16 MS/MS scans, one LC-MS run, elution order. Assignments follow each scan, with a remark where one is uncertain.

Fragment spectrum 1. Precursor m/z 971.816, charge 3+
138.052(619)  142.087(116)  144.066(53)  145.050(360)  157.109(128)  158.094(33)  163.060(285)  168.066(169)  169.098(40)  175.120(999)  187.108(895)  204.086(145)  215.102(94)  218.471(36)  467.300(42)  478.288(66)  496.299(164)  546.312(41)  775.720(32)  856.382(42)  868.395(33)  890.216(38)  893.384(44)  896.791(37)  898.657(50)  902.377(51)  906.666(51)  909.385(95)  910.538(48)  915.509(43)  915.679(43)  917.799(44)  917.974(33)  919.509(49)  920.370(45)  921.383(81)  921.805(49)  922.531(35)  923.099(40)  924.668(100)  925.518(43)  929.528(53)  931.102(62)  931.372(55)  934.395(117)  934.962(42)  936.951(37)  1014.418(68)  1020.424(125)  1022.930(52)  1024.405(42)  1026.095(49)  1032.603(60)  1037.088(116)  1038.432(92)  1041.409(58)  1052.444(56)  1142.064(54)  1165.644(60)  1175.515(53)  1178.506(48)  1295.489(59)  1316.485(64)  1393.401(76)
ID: no confident match

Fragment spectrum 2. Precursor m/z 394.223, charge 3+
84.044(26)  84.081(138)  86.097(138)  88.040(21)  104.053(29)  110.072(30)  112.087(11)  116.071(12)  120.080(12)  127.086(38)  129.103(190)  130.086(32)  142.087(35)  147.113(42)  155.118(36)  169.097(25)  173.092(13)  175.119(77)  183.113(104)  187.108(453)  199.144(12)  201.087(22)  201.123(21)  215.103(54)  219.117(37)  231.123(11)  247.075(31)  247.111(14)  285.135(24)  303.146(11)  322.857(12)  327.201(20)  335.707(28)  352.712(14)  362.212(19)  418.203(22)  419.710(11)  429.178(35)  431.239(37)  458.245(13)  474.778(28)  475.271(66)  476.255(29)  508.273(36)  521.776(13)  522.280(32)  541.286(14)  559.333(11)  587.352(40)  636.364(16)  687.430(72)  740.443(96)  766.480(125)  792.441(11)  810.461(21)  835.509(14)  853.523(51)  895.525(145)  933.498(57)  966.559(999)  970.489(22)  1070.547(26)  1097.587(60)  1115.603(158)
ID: DVAEIKGHRR
Match probability: 0.80
Fragment ions:
84.044(26) [imm(E-H2O)]  84.081(138) [imm(K-NH3)]  86.097(138) [imm(L/I)]  88.040(21) [a1]  104.053(29) [?]  110.072(30) [imm(H)]  112.087(11) [imm(R-NH3)]  116.071(12) [?]  120.080(12) [?]  127.086(38) [?]  129.103(190) [?]  130.086(32) [?]  142.087(35) [?]  147.113(42) [?]  155.118(36) [?]  169.097(25) [?]  173.092(13) [internal AE-CO]  175.119(77) [y1]  183.113(104) [?]  187.108(453) [a2]  199.144(12) [?]  201.087(22) [internal AE]  201.123(21) [?]  215.103(54) [b2]  219.117(37) [?]  231.123(11) [?]  247.075(31) [?]  247.111(14) [?]  285.135(24) [?]  303.146(11) [?]  322.857(12) [y8+++]  327.201(20) [y5++]  335.707(28) [?]  352.712(14) [?]  362.212(19) [?]  418.203(22) [?]  419.710(11) [?]  429.178(35) [?]  431.239(37) [?]  458.245(13) [?]  474.778(28) [y8-H2O++]  475.271(66) [y8-NH3++]  476.255(29) [?]  508.273(36) [y4-NH3]  521.776(13) [?]  522.280(32) [?]  541.286(14) [?]  559.333(11) [?]  587.352(40) [?]  636.364(16) [y5-NH3]  687.430(72) [?]  740.443(96) [?]  766.480(125) [y6]  792.441(11) [?]  810.461(21) [?]  835.509(14) [?]  853.523(51) [?]  895.525(145) [y7]  933.498(57) [?]  966.559(999) [y8]  970.489(22) [?]  1070.547(26) [?]  1097.587(60) [?]  1115.603(158) [?]

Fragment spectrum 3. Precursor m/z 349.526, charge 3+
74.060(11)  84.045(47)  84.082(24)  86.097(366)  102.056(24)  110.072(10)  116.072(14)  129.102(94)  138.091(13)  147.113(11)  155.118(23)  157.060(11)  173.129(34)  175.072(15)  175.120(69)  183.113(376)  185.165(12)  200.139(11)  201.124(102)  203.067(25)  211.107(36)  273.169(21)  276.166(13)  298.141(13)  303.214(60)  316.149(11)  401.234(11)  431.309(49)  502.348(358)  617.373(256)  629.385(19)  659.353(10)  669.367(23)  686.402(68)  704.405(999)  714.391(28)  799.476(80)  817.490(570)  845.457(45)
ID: unknown
Seems to contain ions of: EVLSDAKKR, charge 3, m/z 349.21; its peaks: y1 175.120, y2 303.214, y3 431.309, y4 502.348, y5 617.373, y6 704.405, y7 817.490

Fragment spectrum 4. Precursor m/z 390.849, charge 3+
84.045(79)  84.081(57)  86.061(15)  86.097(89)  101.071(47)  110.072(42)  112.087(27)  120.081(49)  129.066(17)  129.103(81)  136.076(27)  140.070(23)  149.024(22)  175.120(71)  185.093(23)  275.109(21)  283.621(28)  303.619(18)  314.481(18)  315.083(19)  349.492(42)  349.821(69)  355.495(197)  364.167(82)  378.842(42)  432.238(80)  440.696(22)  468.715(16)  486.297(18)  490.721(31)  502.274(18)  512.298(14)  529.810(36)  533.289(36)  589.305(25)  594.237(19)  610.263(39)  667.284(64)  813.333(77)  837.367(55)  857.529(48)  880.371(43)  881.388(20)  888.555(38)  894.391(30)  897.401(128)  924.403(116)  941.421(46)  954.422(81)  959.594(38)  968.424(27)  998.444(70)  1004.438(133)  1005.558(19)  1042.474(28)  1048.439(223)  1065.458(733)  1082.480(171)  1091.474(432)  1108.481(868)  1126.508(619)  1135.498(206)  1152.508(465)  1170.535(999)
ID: not identified

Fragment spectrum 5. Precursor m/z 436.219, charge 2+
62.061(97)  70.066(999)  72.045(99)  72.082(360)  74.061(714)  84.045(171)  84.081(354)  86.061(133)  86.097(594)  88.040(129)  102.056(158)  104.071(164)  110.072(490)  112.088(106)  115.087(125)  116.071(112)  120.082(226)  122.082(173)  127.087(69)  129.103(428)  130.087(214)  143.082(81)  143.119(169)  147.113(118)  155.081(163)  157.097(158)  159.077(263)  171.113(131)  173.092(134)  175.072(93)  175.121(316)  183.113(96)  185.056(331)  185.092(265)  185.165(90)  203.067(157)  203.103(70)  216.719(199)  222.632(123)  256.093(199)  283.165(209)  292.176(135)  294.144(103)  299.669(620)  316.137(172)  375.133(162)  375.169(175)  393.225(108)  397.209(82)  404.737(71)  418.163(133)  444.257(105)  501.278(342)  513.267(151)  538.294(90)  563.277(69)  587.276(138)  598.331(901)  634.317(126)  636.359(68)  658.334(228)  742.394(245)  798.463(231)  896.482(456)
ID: no peptide assigned

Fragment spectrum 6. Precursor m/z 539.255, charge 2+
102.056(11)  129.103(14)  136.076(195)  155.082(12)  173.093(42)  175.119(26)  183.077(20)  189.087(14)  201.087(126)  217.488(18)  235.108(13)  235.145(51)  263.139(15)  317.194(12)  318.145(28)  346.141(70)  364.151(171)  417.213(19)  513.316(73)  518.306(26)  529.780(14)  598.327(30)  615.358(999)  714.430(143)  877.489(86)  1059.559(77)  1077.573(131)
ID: no confident match
Seems to contain ions of: EAYVPSKQR, charge 2, m/z 539.29; its peaks: y1 175.119, b2 201.087, b3 364.151, y4 518.306, y5 615.358, y6 714.430, y7 877.489

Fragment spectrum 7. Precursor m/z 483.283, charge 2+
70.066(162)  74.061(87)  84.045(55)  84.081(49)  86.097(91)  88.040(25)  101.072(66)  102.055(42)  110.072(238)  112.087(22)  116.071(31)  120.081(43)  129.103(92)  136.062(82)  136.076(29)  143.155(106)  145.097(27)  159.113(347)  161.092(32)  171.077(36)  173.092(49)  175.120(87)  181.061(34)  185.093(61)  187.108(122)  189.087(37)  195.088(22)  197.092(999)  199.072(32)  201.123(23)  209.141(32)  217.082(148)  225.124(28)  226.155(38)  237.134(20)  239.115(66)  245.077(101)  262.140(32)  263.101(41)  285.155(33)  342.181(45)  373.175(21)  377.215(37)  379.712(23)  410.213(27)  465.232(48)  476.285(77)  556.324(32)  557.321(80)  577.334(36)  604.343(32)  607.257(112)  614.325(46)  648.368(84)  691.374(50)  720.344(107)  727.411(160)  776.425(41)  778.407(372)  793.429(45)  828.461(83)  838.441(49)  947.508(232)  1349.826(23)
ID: no peptide assigned

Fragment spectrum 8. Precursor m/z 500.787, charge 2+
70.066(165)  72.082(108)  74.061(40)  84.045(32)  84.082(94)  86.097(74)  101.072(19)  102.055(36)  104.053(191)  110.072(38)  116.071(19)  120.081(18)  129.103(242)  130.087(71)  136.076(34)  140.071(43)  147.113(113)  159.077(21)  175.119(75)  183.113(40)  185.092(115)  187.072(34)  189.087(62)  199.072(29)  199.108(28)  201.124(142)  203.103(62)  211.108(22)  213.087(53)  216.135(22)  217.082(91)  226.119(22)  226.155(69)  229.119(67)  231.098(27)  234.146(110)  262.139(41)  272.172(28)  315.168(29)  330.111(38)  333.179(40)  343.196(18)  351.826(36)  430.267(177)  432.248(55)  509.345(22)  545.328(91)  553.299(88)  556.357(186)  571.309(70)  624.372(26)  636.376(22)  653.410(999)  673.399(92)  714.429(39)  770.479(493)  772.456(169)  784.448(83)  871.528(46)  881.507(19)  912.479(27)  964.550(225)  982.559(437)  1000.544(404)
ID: EVVQILGDK
Match probability: 0.95
Theoretical neutral mass: 999.5601 Da
Matched intensity: 24%
Backbone bonds with an ion: 7 of 8
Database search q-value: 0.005
Fragment ions:
70.066(165) [?]  72.082(108) [imm(V)]  74.061(40) [?]  84.045(32) [imm(E-H2O)]  84.082(94) [imm(K-NH3)]  86.097(74) [imm(L/I)]  101.072(19) [imm(Q)]  102.055(36) [a1]  104.053(191) [?]  110.072(38) [?]  116.071(19) [?]  120.081(18) [?]  129.103(242) [y1-H2O]  130.087(71) [y1-NH3]  136.076(34) [?]  140.071(43) [?]  147.113(113) [y1]  159.077(21) [?]  175.119(75) [?]  183.113(40) [?]  185.092(115) [?]  187.072(34) [?]  189.087(62) [?]  199.072(29) [?]  199.108(28) [?]  201.124(142) [a2]  203.103(62) [?]  211.108(22) [b2-H2O]  213.087(53) [?]  216.135(22) [?]  217.082(91) [?]  226.119(22) [?]  226.155(69) [?]  229.119(67) [b2]  231.098(27) [?]  234.146(110) [?]  262.139(41) [y2]  272.172(28) [?]  315.168(29) [?]  330.111(38) [?]  333.179(40) [?]  343.196(18) [?]  351.826(36) [?]  430.267(177) [?]  432.248(55) [y4]  509.345(22) [?]  545.328(91) [y5]  553.299(88) [?]  556.357(186) [?]  571.309(70) [?]  624.372(26) [?]  636.376(22) [?]  653.410(999) [?]  673.399(92) [y6]  714.429(39) [?]  770.479(493) [?]  772.456(169) [y7]  784.448(83) [?]  871.528(46) [y8]  881.507(19) [?]  912.479(27) [?]  964.550(225) [?]  982.559(437) [?]  1000.544(404) [?]

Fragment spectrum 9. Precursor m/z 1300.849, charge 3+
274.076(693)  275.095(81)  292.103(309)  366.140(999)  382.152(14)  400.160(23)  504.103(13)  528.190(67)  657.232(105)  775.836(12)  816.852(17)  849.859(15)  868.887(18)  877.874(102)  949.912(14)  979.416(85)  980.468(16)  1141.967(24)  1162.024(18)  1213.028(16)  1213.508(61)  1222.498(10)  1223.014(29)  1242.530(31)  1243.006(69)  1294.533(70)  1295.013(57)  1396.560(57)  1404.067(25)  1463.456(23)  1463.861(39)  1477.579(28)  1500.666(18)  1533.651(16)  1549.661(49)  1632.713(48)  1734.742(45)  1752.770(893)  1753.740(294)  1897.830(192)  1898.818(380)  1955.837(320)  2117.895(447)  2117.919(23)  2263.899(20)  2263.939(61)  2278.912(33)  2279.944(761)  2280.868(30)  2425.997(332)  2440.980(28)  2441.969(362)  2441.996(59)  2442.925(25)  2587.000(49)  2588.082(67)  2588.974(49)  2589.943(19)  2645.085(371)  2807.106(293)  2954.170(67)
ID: none found

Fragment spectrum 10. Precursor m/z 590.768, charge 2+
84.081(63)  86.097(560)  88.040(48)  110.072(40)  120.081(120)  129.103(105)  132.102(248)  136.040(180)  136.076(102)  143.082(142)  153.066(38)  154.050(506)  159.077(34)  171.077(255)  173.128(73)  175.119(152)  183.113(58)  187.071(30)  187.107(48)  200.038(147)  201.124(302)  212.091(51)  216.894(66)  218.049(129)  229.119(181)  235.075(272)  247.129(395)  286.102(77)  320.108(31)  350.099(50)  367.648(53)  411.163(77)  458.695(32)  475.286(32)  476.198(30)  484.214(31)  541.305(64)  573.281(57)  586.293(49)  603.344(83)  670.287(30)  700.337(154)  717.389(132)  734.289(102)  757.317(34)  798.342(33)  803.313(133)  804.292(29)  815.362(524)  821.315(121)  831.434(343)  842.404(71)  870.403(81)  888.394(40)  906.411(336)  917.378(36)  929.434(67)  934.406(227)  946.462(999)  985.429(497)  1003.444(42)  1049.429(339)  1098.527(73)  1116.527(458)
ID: SM[Oxidation]DNNRSLDL
Match probability: 0.99
Theoretical neutral mass: 1179.5190 Da
Matched intensity: 63%
Backbone bonds with an ion: 8 of 9
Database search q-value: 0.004
Fragment ions:
84.081(63) [?]  86.097(560) [imm(L/I)]  88.040(48) [imm(D)]  110.072(40) [?]  120.081(120) [?]  129.103(105) [?]  132.102(248) [y1]  136.040(180) [?]  136.076(102) [?]  143.082(142) [?]  153.066(38) [?]  154.050(506) [?]  159.077(34) [?]  171.077(255) [b2-CH4SO]  173.128(73) [internal SL-CO]  175.119(152) [?]  183.113(58) [internal SL-H2O]  187.071(30) [?]  187.107(48) [?]  200.038(147) [?]  201.124(302) [internal SL]  212.091(51) [?]  216.894(66) [?]  218.049(129) [?]  229.119(181) [y2-H2O]  235.075(272) [b2]  247.129(395) [y2]  286.102(77) [b3-CH4SO]  320.108(31) [?]  350.099(50) [b3]  367.648(53) [b6++]  411.163(77) [b7++]  458.695(32) [b8-H2O++]  475.286(32) [?]  476.198(30) [?]  484.214(31) [?]  541.305(64) [?]  573.281(57) [?]  586.293(49) [?]  603.344(83) [y5]  670.287(30) [b6-CH4SO]  700.337(154) [?]  717.389(132) [y6]  734.289(102) [b6]  757.317(34) [?]  798.342(33) [?]  803.313(133) [b7-H2O]  804.292(29) [b7-NH3]  815.362(524) [?]  821.315(121) [b7]  831.434(343) [y7]  842.404(71) [?]  870.403(81) [b8-CH4SO]  888.394(40) [?]  906.411(336) [a8]  917.378(36) [b8-NH3]  929.434(67) [y8-NH3]  934.406(227) [b8]  946.462(999) [y8]  985.429(497) [b9-CH4SO]  1003.444(42) [?]  1049.429(339) [b9]  1098.527(73) [?]  1116.527(458) [?]

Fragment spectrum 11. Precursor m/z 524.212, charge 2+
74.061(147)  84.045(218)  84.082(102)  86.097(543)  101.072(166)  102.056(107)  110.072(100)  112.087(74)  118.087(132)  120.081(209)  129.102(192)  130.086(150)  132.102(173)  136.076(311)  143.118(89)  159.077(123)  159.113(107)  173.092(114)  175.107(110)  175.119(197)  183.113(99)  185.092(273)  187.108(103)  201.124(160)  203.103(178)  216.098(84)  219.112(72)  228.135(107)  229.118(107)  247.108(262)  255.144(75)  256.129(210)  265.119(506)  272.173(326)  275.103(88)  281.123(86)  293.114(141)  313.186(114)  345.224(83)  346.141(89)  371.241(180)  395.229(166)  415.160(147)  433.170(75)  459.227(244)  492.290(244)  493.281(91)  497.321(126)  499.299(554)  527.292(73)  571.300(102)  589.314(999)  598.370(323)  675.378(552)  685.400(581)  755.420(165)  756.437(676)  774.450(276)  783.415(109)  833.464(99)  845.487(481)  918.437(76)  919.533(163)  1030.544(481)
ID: unassigned

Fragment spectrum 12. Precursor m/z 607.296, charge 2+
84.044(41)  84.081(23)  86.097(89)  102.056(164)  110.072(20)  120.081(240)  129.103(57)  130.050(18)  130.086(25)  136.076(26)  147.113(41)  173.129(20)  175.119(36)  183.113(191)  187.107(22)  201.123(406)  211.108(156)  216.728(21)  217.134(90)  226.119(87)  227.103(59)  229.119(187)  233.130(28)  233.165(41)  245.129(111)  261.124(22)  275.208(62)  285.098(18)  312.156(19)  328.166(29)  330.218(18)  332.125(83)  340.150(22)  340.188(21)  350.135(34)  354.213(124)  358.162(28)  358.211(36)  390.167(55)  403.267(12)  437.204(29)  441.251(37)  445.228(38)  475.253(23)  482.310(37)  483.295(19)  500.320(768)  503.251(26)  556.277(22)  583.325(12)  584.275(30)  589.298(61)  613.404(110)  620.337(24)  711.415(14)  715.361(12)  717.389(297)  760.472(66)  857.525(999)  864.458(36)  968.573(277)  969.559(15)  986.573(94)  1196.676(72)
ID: no reliable match
Seems to contain ions of: EVEPFIPQKK, charge 2, m/z 607.84; its peaks: y1 147.113, b2 229.119, y2 275.208, b3 358.162, y3 403.267, y4 500.320, y5 613.404, y6 760.472, y7 857.525, y8 986.573

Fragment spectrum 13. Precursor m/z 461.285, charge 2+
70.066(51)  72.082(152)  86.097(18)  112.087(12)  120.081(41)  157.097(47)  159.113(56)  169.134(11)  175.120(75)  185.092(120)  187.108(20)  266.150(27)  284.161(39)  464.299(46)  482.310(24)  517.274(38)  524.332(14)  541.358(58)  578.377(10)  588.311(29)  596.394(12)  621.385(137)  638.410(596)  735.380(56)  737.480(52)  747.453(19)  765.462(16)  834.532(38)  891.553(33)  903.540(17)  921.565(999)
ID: SPVPPLRR
Match probability: 0.90
Theoretical neutral mass: 920.5556 Da
Matched intensity: 87%
Backbone bonds with an ion: 5 of 7
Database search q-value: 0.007
Fragment ions:
70.066(51) [imm(P)]  72.082(152) [imm(V)]  86.097(18) [imm(L/I)]  112.087(12) [imm(R-NH3)]  120.081(41) [?]  157.097(47) [a2]  159.113(56) [?]  169.134(11) [?]  175.120(75) [y1]  185.092(120) [b2]  187.108(20) [?]  266.150(27) [b3-H2O]  284.161(39) [b3]  464.299(46) [internal PPLR]  482.310(24) [?]  517.274(38) [?]  524.332(14) [y4-NH3]  541.358(58) [y4]  578.377(10) [?]  588.311(29) [?]  596.394(12) [?]  621.385(137) [y5-NH3]  638.410(596) [y5]  735.380(56) [?]  737.480(52) [y6]  747.453(19) [b7]  765.462(16) [?]  834.532(38) [y7]  891.553(33) [?]  903.540(17) [?]  921.565(999) [p]

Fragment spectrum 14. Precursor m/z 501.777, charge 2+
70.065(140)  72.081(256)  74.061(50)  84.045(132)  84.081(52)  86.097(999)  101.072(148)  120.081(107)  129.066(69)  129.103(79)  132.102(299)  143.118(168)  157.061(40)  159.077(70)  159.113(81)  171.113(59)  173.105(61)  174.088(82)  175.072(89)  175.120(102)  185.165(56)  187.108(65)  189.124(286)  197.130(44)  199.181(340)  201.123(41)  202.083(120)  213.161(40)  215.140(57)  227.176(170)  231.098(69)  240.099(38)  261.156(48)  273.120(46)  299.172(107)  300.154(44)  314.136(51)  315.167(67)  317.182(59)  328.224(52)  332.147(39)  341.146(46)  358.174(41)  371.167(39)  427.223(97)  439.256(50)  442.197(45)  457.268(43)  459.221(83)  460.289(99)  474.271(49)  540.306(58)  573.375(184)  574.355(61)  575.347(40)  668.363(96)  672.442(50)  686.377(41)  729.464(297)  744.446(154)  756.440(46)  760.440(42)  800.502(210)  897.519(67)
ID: ILTETQQGL
Match probability: 0.90
Theoretical neutral mass: 1001.5393 Da
Matched intensity: 46%
Backbone bonds with an ion: 6 of 8
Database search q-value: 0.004
Fragment ions:
70.065(140) [?]  72.081(256) [?]  74.061(50) [imm(T)]  84.045(132) [imm(E-H2O)]  84.081(52) [?]  86.097(999) [imm(L/I)]  101.072(148) [imm(Q)]  120.081(107) [?]  129.066(69) [?]  129.103(79) [?]  132.102(299) [y1]  143.118(168) [?]  157.061(40) [?]  159.077(70) [?]  159.113(81) [?]  171.113(59) [y2-H2O]  173.105(61) [?]  174.088(82) [?]  175.072(89) [?]  175.120(102) [?]  185.165(56) [?]  187.108(65) [?]  189.124(286) [y2]  197.130(44) [?]  199.181(340) [a2]  201.123(41) [?]  202.083(120) [?]  213.161(40) [?]  215.140(57) [?]  227.176(170) [b2]  231.098(69) [?]  240.099(38) [?]  261.156(48) [?]  273.120(46) [?]  299.172(107) [y3-H2O]  300.154(44) [y3-NH3]  314.136(51) [internal TET-H2O]  315.167(67) [?]  317.182(59) [y3]  328.224(52) [b3]  332.147(39) [internal TET]  341.146(46) [?]  358.174(41) [internal TQQ]  371.167(39) [?]  427.223(97) [?]  439.256(50) [b4-H2O]  442.197(45) [?]  457.268(43) [b4]  459.221(83) [?]  460.289(99) [?]  474.271(49) [?]  540.306(58) [b5-H2O]  573.375(184) [?]  574.355(61) [?]  575.347(40) [?]  668.363(96) [b6-H2O]  672.442(50) [?]  686.377(41) [b6]  729.464(297) [?]  744.446(154) [?]  756.440(46) [?]  760.440(42) [?]  800.502(210) [?]  897.519(67) [?]

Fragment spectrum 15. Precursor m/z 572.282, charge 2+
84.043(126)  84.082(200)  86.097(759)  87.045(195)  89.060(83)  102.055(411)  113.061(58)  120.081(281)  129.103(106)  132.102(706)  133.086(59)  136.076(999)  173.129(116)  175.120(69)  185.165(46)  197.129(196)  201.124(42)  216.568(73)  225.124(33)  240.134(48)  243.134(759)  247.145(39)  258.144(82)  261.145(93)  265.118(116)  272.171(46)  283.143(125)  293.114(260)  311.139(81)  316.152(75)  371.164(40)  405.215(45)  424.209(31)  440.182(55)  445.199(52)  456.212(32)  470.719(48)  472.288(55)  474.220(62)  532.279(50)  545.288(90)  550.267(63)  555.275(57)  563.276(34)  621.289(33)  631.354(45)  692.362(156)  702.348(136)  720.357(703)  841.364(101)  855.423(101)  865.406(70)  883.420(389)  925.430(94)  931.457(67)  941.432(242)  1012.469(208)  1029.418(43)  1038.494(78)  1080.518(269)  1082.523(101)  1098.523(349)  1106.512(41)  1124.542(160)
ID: KESEVFYEL
Match probability: 0.80
Fragment ions:
84.043(126) [imm(E-H2O)]  84.082(200) [imm(K-NH3)]  86.097(759) [imm(L/I)]  87.045(195) [?]  89.060(83) [?]  102.055(411) [imm(E)]  113.061(58) [?]  120.081(281) [imm(F)]  129.103(106) [?]  132.102(706) [y1]  133.086(59) [?]  136.076(999) [imm(Y)]  173.129(116) [?]  175.120(69) [?]  185.165(46) [?]  197.129(196) [?]  201.124(42) [?]  216.568(73) [?]  225.124(33) [?]  240.134(48) [b2-H2O]  243.134(759) [y2-H2O]  247.145(39) [internal VF]  258.144(82) [b2]  261.145(93) [y2]  265.118(116) [internal YE-CO]  272.171(46) [?]  283.143(125) [internal FY-CO]  293.114(260) [internal YE]  311.139(81) [internal FY]  316.152(75) [internal SEV]  371.164(40) [?]  405.215(45) [?]  424.209(31) [y3]  440.182(55) [internal FYE]  445.199(52) [?]  456.212(32) [b4-H2O]  470.719(48) [?]  472.288(55) [?]  474.220(62) [b4]  532.279(50) [?]  545.288(90) [?]  550.267(63) [?]  555.275(57) [b5-H2O]  563.276(34) [p-H2O++]  621.289(33) [?]  631.354(45) [?]  692.362(156) [a6]  702.348(136) [b6-H2O]  720.357(703) [b6]  841.364(101) [?]  855.423(101) [a7]  865.406(70) [b7-H2O]  883.420(389) [b7]  925.430(94) [?]  931.457(67) [?]  941.432(242) [?]  1012.469(208) [b8]  1029.418(43) [?]  1038.494(78) [?]  1080.518(269) [?]  1082.523(101) [?]  1098.523(349) [?]  1106.512(41) [?]  1124.542(160) [?]

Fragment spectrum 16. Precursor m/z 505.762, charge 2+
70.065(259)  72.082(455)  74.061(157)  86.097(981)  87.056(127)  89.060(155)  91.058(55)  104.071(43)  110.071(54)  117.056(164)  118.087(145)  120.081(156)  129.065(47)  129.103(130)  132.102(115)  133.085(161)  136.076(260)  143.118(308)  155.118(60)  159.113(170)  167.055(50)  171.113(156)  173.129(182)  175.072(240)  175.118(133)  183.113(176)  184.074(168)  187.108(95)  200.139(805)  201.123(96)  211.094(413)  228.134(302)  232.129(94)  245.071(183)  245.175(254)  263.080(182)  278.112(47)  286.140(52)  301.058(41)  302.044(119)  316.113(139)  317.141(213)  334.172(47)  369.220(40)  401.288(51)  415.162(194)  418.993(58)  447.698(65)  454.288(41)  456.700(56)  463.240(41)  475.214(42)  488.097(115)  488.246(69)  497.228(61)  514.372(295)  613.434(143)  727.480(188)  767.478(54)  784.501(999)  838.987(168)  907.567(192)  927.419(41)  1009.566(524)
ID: no reliable match

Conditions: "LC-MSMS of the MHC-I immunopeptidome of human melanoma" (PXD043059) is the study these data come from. The sample material stems from Homo sapiens. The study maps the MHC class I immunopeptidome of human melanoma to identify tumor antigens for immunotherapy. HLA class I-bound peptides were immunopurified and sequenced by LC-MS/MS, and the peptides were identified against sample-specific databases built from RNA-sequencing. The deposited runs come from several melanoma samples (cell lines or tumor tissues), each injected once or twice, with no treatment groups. Sample conditions: extract: MHC class I immunoprecipitated peptides. No digest: the peptides were measured without adding a protease. Data acquired on orbitrap.